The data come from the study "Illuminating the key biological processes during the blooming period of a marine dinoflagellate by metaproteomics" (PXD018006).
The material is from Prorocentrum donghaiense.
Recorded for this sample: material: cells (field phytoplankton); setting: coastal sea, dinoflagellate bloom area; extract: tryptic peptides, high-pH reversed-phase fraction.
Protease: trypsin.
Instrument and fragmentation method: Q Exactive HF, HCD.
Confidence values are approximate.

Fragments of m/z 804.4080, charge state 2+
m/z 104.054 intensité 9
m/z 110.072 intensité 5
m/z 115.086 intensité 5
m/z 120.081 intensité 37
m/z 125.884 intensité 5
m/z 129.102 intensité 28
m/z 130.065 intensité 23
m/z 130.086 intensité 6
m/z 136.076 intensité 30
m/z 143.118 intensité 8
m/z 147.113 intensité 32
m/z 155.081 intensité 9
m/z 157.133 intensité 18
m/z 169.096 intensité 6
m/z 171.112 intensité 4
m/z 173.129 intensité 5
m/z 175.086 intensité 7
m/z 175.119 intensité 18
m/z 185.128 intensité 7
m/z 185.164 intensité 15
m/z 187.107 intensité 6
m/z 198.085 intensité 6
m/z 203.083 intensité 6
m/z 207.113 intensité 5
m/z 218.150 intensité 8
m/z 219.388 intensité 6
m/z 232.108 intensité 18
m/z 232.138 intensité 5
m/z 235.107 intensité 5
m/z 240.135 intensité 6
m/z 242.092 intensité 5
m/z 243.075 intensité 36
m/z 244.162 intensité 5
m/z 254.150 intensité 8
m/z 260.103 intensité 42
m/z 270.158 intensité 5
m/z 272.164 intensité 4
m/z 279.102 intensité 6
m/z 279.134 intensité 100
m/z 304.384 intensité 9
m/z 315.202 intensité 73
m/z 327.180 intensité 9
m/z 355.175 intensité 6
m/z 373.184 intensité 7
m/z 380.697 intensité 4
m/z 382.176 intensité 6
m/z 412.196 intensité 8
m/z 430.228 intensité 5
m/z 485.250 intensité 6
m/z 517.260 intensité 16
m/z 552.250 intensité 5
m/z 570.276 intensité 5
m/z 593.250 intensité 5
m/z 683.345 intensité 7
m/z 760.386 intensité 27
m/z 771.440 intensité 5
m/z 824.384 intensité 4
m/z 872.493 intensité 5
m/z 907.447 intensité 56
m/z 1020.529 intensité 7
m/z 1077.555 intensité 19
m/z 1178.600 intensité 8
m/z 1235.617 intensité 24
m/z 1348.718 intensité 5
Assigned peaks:
imm(F)	120.08
y1-18	129.10
y1-17	130.09
internal-LG-28	143.12
y1	147.11
internal-PA	169.10
internal-LG	171.11
internal-SV	187.11
y2	218.15
a2	232.11
b2-18	242.09
b2	260.10
y3	315.20
b3-18	355.18
b3	373.18
y8^2	380.70
b4-18	412.20
y4	430.23
y5	517.26
b6-18	570.28
b7-18	683.35
y8	760.39
y9	907.45
y10	1020.53
y11	1077.56
b12	1178.60
y13	1235.62
y14	1348.72
Suggested sequence: GW[Oxidation]LGTGIFGSVSDPAK - likely